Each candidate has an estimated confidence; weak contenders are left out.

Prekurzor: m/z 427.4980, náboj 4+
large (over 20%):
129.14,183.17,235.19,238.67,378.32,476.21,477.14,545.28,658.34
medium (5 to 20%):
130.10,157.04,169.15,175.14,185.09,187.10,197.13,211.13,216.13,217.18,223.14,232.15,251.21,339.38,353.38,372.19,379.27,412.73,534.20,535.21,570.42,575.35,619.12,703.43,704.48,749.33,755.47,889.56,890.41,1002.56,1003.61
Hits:
  VGSKVPHLADVKPFGR (confident)
Modified residues: none
Elemental formula: C78H127N23O20
Precursor mass error: +0.1 ppm
Explained intensity: 48%
Cleavages seen: 9 of 15
Source protein: Dihydroxy-acid dehydratase (ilvD, I7FCR6)
Protein's organism: Mycolicibacterium smegmatis
Ions assigned: 129.14 -> a2, 157.04 -> b2, 175.14 -> y1, 187.10 -> b4²⁺, 216.13 -> a3, 232.15 -> y2, 238.67 -> y4²⁺, 353.38 -> b7²⁺, 372.19 -> b4, 476.21 -> y4, 477.14 -> y4 13C, 570.42 -> y10²⁺, 619.12 -> y11²⁺, 703.43 -> y6, 889.56 -> b9 or y8, 1002.56 -> y9, 1003.61 -> y9 13C

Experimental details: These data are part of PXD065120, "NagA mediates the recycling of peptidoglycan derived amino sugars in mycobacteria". Material from Mycolicibacterium smegmatis was analysed. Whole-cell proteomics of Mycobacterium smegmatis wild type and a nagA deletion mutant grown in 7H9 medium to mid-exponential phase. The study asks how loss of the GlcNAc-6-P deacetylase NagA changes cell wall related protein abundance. Sample details: material: whole cells; medium: Middlebrook 7H9; time: mid-exponential phase (OD600 0.8); genotype: nagA deletion mutant. Digestion: trypsin. Data were collected on Orbitrap Fusion. Fragment m/z values are accurate only to about 0.5.